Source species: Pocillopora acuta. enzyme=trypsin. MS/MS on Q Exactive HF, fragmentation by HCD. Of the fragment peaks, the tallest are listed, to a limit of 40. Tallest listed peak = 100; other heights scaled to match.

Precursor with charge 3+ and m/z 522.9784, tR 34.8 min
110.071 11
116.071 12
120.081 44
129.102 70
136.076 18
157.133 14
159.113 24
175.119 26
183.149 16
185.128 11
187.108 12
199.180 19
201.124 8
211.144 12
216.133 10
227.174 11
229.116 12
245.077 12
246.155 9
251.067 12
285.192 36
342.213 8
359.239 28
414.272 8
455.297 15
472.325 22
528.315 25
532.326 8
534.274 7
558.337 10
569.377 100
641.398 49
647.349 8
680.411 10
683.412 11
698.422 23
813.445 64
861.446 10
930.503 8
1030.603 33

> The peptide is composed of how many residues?
Its length is 14 residues.

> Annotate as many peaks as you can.
175.119 is y1, 246.155 is y2, 359.239 is y3, 472.325 is y4, 569.377 is y5, 285.192 is y5^2, 698.422 is y6, 813.445 is y7, 187.108 is b2, 414.272 is b4, 528.315 is b5, 641.398 is b6, 342.213 is y3-NH3, 455.297 is y4-NH3, 680.411 is y6-H2O, 159.113 is a2, 157.133 is IA-CO internal, 183.149 is PI-CO internal, 185.128 is IA internal, 199.180 is IL-CO internal, 201.124 is LD-CO internal, 211.144 is PI internal, 227.174 is IL internal, 229.116 is LD internal, 245.077 is DE internal

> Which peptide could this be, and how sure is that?
SVKVNILDEPIIAR, probability 0.99

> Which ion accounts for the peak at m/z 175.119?
m/z 175.119 corresponds to y1, i.e. the last residue (R), charge 1+.

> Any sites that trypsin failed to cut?
1 left uncut: after K3.

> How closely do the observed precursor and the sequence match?
Since the calculated m/z is 522.9786, the error works out to -0.5 ppm.